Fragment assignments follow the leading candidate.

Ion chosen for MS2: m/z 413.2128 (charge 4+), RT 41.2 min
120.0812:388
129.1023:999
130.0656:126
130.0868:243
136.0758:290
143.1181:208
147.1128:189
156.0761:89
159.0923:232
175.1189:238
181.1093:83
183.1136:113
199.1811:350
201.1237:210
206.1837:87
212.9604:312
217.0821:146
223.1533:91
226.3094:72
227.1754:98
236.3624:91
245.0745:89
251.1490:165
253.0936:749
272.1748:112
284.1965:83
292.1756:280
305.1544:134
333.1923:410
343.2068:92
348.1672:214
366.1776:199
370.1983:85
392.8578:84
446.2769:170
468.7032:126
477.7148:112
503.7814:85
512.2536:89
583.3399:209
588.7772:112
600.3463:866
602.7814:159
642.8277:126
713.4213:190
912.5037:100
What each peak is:
  129.1023 y(1)-18
  253.0936 b(2)
  333.1923 y(2)
  292.1756 y(4)^2+
  130.0868 y(1)-17
  159.0923 imm(W)
  348.1672 b(3)-18
  583.3399 y(4)
  366.1776 b(3)
  147.1128 y(1)
  446.2769 y(3)
  602.7814 b(10)^2+
  305.1544 b(5)^2+
  642.8277 y(10)^2+
  468.7032 b(8)-18^2+
  477.7148 b(8)^2+
  912.5037 y(7)
Possible peptides:
1. HDIKDEDTIHIWK (99%)
Mods: none; Molecular formula: C74H112N20O23; Mass error: +0.7 ppm; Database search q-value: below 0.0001; From protein: Plexin-B2 (PLXNB2, G3X755); Position in protein: 1768-1780; Order taken from the database: H1-D2, K4-D5, D7-T8

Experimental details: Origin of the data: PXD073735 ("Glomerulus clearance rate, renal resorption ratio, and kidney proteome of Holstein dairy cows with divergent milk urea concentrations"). Sample organism: Bos taurus. Recorded for this sample: strain: German Holstein; material: kidney cortex and medulla; medium: total mixed ration, 15% crude protein. Digestion: trypsin. Measurements were performed with Q Exactive HF as the instrument.